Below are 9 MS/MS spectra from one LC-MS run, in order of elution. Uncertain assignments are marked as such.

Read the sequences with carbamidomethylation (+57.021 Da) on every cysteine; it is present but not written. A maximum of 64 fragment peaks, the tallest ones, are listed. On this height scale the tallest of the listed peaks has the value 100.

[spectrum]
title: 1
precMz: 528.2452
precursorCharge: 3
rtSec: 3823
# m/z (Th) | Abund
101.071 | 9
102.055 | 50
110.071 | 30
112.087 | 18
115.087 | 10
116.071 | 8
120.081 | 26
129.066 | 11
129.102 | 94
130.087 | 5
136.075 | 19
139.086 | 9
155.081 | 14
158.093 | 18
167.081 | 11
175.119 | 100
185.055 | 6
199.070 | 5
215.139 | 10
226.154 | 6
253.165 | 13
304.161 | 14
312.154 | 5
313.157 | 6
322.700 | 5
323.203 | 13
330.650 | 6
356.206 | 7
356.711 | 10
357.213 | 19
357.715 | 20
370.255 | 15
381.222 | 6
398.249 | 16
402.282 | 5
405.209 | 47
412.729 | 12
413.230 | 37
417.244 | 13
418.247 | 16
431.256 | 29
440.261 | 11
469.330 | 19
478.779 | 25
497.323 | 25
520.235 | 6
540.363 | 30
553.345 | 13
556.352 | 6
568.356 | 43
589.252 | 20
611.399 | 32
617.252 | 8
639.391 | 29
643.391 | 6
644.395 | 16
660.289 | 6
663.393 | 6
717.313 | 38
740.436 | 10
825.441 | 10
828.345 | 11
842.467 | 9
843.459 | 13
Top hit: LRGAVAAEGAS[Phospho]DTER - high, 99%
Error: -0.7 ppm
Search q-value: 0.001
Peak assignments: 175.119 [y1] | 304.161 [y2] | 405.209 [y3] | 520.235 [y4] | 398.249 [b4] | 497.323 [b5] | 568.356 [b6] | 639.391 [b7] | 413.230 [b9(2+)] | 158.093 [y1-17] | 589.252 [y5-98] | 660.289 [y6-98] | 330.650 [y6-98(2+)] | 717.313 [y7-98] | 253.165 [b2-17] | 381.222 [b4-17] | 370.255 [a4] | 540.363 [a6] | 611.399 [a7] | 102.055 [imm E] | 112.087 [imm R-17]

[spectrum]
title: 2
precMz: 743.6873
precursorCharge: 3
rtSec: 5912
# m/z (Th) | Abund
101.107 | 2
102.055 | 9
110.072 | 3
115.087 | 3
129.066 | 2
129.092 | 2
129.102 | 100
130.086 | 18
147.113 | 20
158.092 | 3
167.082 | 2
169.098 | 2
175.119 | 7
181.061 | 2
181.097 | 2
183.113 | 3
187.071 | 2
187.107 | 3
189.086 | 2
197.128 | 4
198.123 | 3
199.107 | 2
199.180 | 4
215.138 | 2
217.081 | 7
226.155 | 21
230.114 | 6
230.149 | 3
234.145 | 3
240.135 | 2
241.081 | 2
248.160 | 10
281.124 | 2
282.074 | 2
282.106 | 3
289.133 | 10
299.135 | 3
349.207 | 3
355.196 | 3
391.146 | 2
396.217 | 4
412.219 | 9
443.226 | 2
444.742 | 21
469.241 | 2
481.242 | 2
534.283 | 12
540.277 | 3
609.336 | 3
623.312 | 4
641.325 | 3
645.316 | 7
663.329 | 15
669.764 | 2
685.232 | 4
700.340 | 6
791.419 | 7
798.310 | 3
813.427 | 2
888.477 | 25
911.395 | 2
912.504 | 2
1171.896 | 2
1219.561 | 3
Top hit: KCS[Phospho]TQLLVSEDPKEGGATTK - medium, 75% / KCST[Phospho]QLLVSEDPKEGGATTK - very low, 20%
Peak assignments (top candidate): 147.113 [y1] | 248.160 [y2] | 349.207 [y3] | 534.283 [y6] | 663.329 [y7] | 791.419 [y8] | 396.217 [y8(2+)] | 888.477 [y9] | 444.742 [y9(2+)] | 1219.561 [y12] | 289.133 [b2] | 685.232 [b5] | 798.310 [b6] | 911.395 [b7] | 129.102 [y1-18] | 130.086 [y1-17] | 230.149 [y2-18] | 645.316 [y7-18] | 700.340 [b6-98] | 391.146 [b6-17(2+)] | 813.427 [b7-98] | 912.504 [b8-98] | 101.107 [a1] | 129.066 [internal-GA] | 169.098 [internal-VS-18] | 187.071 [internal-EG] | 187.107 [internal-VS] | 189.086 [internal-SE-28] | 217.081 [internal-SE] | 226.155 [internal-PK] | 230.114 [internal-TQ] | 355.196 [internal-PKE] | 412.219 [internal-PKEG] | 469.241 [internal-PKEGG] | 540.277 [internal-PKEGGA] | 102.055 [imm E]

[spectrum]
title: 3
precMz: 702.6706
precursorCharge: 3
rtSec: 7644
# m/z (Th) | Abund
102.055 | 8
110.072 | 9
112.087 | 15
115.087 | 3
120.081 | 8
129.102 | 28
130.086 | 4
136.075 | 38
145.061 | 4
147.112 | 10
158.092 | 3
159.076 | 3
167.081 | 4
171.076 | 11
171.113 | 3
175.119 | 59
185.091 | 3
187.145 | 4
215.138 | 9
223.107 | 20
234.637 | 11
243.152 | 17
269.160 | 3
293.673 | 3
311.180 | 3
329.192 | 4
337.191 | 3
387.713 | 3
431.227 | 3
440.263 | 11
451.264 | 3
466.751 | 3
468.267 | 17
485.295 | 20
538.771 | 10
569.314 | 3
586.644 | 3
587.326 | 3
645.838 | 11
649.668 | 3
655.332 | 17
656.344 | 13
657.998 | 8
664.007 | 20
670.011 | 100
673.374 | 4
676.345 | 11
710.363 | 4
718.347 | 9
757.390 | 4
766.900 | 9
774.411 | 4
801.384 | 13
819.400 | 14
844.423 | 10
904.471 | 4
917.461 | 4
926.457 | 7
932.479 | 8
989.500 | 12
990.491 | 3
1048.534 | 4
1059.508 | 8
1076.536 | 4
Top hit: S[Phospho]YSRLETLGSASTSTPGRR - low, 55% / SYS[Phospho]RLETLGSASTSTPGRR - low, 45%
Peak assignments (top candidate): 175.119 [y1] | 485.295 [y4] | 243.152 [y4(2+)] | 293.673 [y5(2+)] | 673.374 [y6] | 337.191 [y6(2+)] | 774.411 [y7] | 387.713 [y7(2+)] | 431.227 [y8(2+)] | 932.479 [y9] | 466.751 [y9(2+)] | 1076.536 [y11] | 538.771 [y11(2+)] | 645.838 [y13(2+)] | 710.363 [y14(2+)] | 766.900 [y15(2+)] | 158.092 [y1-17] | 468.267 [y4-17] | 234.637 [y4-17(2+)] | 569.314 [y5-17] | 656.344 [y6-17] | 757.390 [y7-17] | 844.423 [y8-17] | 1059.508 [y11-17] | 718.347 [b6-98] | 819.400 [b7-98] | 989.500 [b9-98] | 917.461 [b18-98(2+)] | 670.011 [parent-98(3+)] | 145.061 [internal-GS] | 159.076 [internal-SA] | 171.113 [internal-LG] | 187.145 [internal-TL-28] | 215.138 [internal-TL] | 311.180 [internal-PGR] | 102.055 [imm E] | 112.087 [imm R-17] | 136.075 [imm Y]

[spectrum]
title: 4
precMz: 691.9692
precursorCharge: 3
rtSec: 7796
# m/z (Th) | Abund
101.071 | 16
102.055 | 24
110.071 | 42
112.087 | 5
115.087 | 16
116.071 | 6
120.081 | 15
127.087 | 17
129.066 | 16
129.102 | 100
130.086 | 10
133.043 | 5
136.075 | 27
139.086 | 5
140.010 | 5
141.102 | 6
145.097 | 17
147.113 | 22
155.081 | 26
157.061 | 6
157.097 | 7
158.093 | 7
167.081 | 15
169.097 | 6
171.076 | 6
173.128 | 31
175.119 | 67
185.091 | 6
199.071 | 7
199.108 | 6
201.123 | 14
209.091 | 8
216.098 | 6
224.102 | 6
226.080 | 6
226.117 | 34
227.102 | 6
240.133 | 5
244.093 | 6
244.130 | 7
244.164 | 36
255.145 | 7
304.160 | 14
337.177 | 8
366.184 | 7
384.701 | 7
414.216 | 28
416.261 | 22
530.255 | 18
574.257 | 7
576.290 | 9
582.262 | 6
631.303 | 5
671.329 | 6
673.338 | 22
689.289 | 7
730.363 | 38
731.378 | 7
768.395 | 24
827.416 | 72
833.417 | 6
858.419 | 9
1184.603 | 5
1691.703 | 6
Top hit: SLS[Phospho]TTNSSSSSGAPGPCGLAR - very low, 15% / SLSTTNSSSS[Phospho]SGAPGPCGLAR - very low, 10% / SLSTTNSSSSS[Phospho]GAPGPCGLAR - very low, 10% / SLSTTNS[Phospho]SSSSGAPGPCGLAR - very low, 10%
Peak assignments (top candidate): 175.119 [y1] | 416.261 [y4] | 576.290 [y5] | 673.338 [y6] | 337.177 [y6(2+)] | 730.363 [y7] | 827.416 [y8] | 414.216 [y8(2+)] | 201.123 [b2] | 158.093 [y1-17] | 173.128 [a2] | 216.098 [internal-SGA] | 226.117 [internal-GAP] | 112.087 [imm R-17] | 133.043 [imm C(cam)]

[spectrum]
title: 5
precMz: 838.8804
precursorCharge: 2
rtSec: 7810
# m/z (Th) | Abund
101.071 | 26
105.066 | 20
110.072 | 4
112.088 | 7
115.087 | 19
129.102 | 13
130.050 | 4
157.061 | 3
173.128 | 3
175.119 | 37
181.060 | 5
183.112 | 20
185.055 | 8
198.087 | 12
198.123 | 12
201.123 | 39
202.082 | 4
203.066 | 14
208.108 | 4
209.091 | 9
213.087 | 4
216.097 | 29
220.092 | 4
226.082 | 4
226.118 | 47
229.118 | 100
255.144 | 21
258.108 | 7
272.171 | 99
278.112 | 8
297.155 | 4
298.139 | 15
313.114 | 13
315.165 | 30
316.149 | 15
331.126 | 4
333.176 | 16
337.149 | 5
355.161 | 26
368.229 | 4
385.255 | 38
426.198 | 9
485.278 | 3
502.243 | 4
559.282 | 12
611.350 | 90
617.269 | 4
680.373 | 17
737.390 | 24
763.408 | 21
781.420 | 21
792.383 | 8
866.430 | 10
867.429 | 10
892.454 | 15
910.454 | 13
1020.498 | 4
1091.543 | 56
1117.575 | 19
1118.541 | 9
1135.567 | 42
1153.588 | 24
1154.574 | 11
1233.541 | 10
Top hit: LDSQPQETS[Phospho]PELPR - high, 98%
Error: +0.5 ppm
Peak assignments: 175.119 [y1] | 272.171 [y2] | 385.255 [y3] | 611.350 [y5] | 1233.541 [y10] | 229.118 [b2] | 316.149 [b3] | 255.144 [y2-17] | 368.229 [y3-17] | 680.373 [y6-98] | 781.420 [y7-98] | 910.454 [y8-98] | 1135.567 [y10-98] | 298.139 [b3-18] | 426.198 [b4-18] | 201.123 [a2] | 185.055 [internal-DS-18] | 198.087 [internal-SQ-18] | 198.123 [internal-QP-28] | 203.066 [internal-DS] | 216.097 [internal-SQ] | 226.118 [internal-QP] | 258.108 [internal-QE] | 313.114 [internal-DSQ-18] | 331.126 [internal-DSQ] | 337.149 [internal-PQE-18] | 355.161 [internal-PQE] | 101.071 [imm Q] | 112.088 [imm R-17]

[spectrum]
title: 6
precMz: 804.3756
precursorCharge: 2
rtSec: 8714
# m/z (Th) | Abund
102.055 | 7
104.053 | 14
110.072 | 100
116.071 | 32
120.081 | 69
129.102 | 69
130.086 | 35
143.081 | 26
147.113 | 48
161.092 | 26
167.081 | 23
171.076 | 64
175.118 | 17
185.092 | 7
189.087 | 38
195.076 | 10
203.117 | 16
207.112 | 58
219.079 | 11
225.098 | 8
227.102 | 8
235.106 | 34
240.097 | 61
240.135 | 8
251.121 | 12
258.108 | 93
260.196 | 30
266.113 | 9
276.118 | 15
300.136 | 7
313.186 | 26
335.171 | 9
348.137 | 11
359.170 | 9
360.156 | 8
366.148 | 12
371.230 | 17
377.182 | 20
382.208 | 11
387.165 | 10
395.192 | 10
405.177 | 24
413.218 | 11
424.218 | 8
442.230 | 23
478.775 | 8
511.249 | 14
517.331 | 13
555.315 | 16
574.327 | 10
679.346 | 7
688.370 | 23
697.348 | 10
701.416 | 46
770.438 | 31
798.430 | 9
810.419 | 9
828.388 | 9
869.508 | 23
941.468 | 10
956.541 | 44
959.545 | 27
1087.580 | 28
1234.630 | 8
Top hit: STSFMSVS[Phospho]PSKEIK - fairly high, 95%
Error: +3.3 ppm
Peak assignments: 147.113 [y1] | 260.196 [y2] | 517.331 [y4] | 701.416 [y6] | 189.087 [b2] | 276.118 [b3] | 129.102 [y1-18] | 130.086 [y1-17] | 371.230 [y3-18] | 770.438 [y7-98] | 869.508 [y8-98] | 956.541 [y9-98] | 478.775 [y9-98(2+)] | 1087.580 [y10-98] | 171.076 [b2-18] | 258.108 [b3-18] | 405.177 [b4-18] | 161.092 [a2] | 167.081 [internal-PS-18] | 185.092 [internal-PS] | 207.112 [internal-SF-28] | 219.079 [internal-MS] | 235.106 [internal-SF] | 313.186 [internal-PSK] | 348.137 [internal-SFM-18] | 366.148 [internal-SFM] | 442.230 [internal-PSKE] | 555.315 [internal-PSKEI] | 102.055 [imm E] | 104.053 [imm M] | 120.081 [imm F]

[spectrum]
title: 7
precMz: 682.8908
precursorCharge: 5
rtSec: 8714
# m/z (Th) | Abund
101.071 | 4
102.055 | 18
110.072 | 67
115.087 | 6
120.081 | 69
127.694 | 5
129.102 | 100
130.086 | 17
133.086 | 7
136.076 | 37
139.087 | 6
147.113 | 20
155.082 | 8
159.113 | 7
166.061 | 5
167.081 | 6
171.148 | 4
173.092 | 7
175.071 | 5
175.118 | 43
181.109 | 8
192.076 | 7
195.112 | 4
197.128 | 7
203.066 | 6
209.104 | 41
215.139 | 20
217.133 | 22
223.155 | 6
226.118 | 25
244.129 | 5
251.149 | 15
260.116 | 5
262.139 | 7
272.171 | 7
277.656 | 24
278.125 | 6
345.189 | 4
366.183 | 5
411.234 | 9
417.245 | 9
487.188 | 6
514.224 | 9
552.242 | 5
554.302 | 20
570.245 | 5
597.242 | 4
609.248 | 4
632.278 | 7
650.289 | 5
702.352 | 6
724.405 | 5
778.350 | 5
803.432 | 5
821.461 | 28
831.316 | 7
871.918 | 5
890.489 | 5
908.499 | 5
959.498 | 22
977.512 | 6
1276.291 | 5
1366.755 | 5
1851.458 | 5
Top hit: AHS[Phospho]EKDQPPFGDSDDSVEADKS[Phospho]SPGIHLER - very low, 35% / AHS[Phospho]EKDQPPFGDSDDSVEADKSS[Phospho]PGIHLER - very low, 25% / AHS[Phospho]EKDQPPFGDSDDS[Phospho]VEADKSSPGIHLER - very low, 10% / AHS[Phospho]EKDQPPFGDS[Phospho]DDSVEADKSSPGIHLER - very low, 5%
Peak assignments (top candidate): 175.118 [y1] | 417.245 [y3] | 554.302 [y4] | 277.656 [y4(2+)] | 724.405 [y6] | 821.461 [y7] | 411.234 [y7(2+)] | 908.499 [y8] | 209.104 [b2] | 487.188 [b8(2+)] | 609.248 [b10(2+)] | 890.489 [y8-18] | 977.512 [y9-98] | 278.125 [b3-98] | 650.289 [b6-98] | 778.350 [b7-98] | 181.109 [a2] | 155.082 [internal-PG] | 175.071 [internal-DS-28] | 195.112 [internal-PP] | 203.066 [internal-DS] | 223.155 [internal-IH-28] | 226.118 [internal-QP] | 244.129 [internal-KD] | 251.149 [internal-IH] | 101.071 [imm Q] | 102.055 [imm E] | 110.072 [imm H] | 120.081 [imm F]

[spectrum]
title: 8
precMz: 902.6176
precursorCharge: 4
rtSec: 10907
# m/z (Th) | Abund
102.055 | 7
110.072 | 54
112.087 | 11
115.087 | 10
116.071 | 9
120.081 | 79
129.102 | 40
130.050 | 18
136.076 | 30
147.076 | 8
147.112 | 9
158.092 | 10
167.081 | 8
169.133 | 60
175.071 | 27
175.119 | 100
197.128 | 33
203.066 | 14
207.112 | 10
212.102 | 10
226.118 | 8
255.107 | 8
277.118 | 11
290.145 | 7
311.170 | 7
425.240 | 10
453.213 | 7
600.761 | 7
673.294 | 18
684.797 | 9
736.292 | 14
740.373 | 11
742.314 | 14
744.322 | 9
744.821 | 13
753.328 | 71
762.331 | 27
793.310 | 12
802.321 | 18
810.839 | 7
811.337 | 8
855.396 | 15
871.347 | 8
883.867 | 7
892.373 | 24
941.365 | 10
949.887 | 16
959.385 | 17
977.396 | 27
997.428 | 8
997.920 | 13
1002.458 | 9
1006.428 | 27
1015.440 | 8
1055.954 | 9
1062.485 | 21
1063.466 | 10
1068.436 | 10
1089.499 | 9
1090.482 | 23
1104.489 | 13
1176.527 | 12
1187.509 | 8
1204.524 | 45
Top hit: DSFDDRGPSLNPVLDYDHGS[Phospho]RSQES[Phospho]GYYDR - very low, 30% / DSFDDRGPSLNPVLDYDHGSRS[Phospho]QES[Phospho]GYYDR - very low, 30% / DSFDDRGPSLNPVLDY[Phospho]DHGSRSQES[Phospho]GYYDR - very low, 25%
Peak assignments (top candidate): 175.119 [y1] | 290.145 [y2] | 453.213 [y3] | 673.294 [y5] | 203.066 [b2] | 736.292 [b6] | 793.310 [b7] | 977.396 [b9] | 1090.482 [b10] | 1204.524 [b11] | 158.092 [y1-17] | 742.314 [y6-98] | 802.321 [y13-98(2+)] | 941.365 [y15-98(2+)] | 959.385 [b9-18] | 175.071 [a2] | 1062.485 [a10] | 1176.527 [a11] | 169.133 [internal-PV-28] | 197.128 [internal-PV] | 212.102 [internal-NP] | 311.170 [internal-NPV] | 425.240 [internal-PVLD] | 102.055 [imm E] | 110.072 [imm H] | 112.087 [imm R-17] | 120.081 [imm F] | 136.076 [imm Y]

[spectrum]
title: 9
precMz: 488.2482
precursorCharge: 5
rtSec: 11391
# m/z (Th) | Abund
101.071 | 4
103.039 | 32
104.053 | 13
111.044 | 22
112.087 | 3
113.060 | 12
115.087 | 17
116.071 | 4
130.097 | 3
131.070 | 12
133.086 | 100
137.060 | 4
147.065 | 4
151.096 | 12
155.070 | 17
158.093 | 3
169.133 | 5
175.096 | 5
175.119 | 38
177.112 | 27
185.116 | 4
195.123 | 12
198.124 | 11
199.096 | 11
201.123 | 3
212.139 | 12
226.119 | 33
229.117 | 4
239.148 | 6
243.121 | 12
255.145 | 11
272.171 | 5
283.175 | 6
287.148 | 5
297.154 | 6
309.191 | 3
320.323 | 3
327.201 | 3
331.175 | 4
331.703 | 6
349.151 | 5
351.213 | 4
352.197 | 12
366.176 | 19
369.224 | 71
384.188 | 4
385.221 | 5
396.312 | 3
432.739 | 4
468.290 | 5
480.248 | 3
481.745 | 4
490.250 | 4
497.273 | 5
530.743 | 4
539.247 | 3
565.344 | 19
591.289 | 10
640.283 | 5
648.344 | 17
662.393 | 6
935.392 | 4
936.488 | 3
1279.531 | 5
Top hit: VERPPS[Phospho]PFSMAPQASLPPVPPR - medium, 80% / VERPPSPFS[Phospho]MAPQASLPPVPPR - very low, 15%
Peak assignments (top candidate): 175.119 [y1] | 272.171 [y2] | 369.224 [y3] | 185.116 [y3(2+)] | 468.290 [y4] | 565.344 [y5] | 283.175 [y5(2+)] | 662.393 [y6] | 331.703 [y6(2+)] | 229.117 [b2] | 385.221 [b3] | 539.247 [b9(2+)] | 1279.531 [b11] | 640.283 [b11(2+)] | 158.093 [y1-17] | 255.145 [y2-17] | 351.213 [y3-18] | 352.197 [y3-17] | 648.344 [b6-98] | 490.250 [b9-98(2+)] | 591.289 [b11-98(2+)] | 936.488 [b18-98(2+)] | 201.123 [a2] | 297.154 [internal-APQ] | 384.188 [internal-PQAS] | 497.273 [internal-PQASL] | 101.071 [imm Q] | 104.053 [imm M] | 112.087 [imm R-17]

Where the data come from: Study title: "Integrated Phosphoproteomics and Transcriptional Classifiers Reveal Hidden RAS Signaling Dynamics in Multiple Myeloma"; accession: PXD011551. Taxon: Homo sapiens. The sample: health: multiple myeloma; strain: MM.1S; extract: phosphopeptide enrichment (Fe3+-IMAC). Proteolysis: trypsin. Data were collected with HCD fragmentation on Q Exactive Plus.